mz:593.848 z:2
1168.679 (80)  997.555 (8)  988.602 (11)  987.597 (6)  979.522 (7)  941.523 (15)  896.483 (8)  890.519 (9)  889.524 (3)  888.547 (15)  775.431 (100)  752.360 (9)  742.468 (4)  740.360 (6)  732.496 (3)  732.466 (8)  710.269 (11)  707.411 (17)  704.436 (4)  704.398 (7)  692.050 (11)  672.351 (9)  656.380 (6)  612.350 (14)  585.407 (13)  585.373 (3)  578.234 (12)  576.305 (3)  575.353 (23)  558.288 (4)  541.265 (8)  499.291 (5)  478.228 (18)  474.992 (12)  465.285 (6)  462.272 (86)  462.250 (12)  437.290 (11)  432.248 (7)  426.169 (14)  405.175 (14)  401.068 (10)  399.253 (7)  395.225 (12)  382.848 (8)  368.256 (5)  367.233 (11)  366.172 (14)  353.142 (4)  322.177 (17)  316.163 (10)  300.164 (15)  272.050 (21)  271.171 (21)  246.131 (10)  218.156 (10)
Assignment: QAVIAELPFAK (0.99)
Modified residues: none; Elemental formula: C56H91N13O15; Calculated monoisotopic mass: 1185.6758 Da; Backbone bonds with an ion: 5 of 10; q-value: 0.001; From protein: Carbon-nitrogen hydrolase family protein (BruAb1_1854, Q57B17); Protein's organism: Brucella abortus; Observed mass: 1185.681 Da; Stretches of unproven order: Q1-A2, V3-I4, P8-K11
Peak labels: 316.163 internal PFA, 395.225 b(4)-NH3, 462.272 y(4), 465.285 b(5)-H2O, 575.353 y(5), 704.398 y(6), 707.411 b(7)-H2O, 775.431 y(7), 987.597 y(9)

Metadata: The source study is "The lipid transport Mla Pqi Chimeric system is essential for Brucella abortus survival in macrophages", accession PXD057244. This sample is of Brucella abortus origin. Conditions of this sample: material: cell lysate; extract: Strep-tag affinity pull-down of MpcA (MagStrep XT beads). The protein sample was treated with trypsin for digestion. Note that the instrument was timsTOF Pro.